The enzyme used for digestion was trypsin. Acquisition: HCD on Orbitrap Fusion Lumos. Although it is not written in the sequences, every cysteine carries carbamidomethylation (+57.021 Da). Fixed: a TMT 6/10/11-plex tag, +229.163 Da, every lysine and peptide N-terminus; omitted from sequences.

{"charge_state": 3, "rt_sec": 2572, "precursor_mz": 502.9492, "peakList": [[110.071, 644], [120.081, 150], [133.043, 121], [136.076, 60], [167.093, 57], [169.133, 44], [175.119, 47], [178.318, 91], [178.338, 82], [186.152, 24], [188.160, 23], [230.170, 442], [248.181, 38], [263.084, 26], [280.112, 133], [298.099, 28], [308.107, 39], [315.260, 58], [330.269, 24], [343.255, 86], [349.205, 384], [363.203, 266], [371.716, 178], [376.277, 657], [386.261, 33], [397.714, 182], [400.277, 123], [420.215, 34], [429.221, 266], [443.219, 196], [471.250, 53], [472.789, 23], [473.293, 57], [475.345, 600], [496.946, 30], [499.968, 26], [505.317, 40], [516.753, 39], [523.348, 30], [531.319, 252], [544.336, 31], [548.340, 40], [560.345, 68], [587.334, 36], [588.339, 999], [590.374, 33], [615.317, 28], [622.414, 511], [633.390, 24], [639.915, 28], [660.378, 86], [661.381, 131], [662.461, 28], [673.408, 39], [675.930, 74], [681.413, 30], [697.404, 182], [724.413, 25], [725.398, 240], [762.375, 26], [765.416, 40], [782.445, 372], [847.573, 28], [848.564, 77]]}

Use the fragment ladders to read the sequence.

For precursor m/z 502.9492 and charge 3+: neutral mass 1505.826 Da.

The y-ion series, read from the C-terminus, with a start of 19.018 (water plus a proton):
y1 376.277: +357.259 = K(+229.16)
y2 475.345: +99.068 = V
y3 622.414: +147.069 = F
y4 782.445: +160.031 = C(+57.02)
How far from the last y ion to MH+? 724.39 = a gap that this step does not resolve

The b series is read from the N-terminus and starts from a proton (1.007):
b1 343.255: +342.248 = L/I with the terminal +229.16
b2 400.277: +57.022 = G
b3 531.319: +131.042 = M
b4 588.339: +57.020 = G
b5 725.398: +137.059 = H

The spectrum matches LGMGHCFVK, whose calculated mass is 1505.825 Da. These steps cannot tell L from I.

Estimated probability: 0.99
Peaks accounted for:
588.339 b4
376.277 y1
110.071 immonium H
475.345 y2
622.414 y3
230.170 whole tag
782.445 y4
363.203 b5 2+
531.319 b3
725.398 b5
443.219 b6 2+
697.404 a5
120.081 immonium F
280.112 internal CF-CO
400.277 b2
133.043 immonium C(cam)
343.255 b1
560.345 a4
315.260 a1
765.416 y4-NH3
308.107 internal CF
516.753 b7 2+
496.946 prec-H2O 3+
298.099 internal HC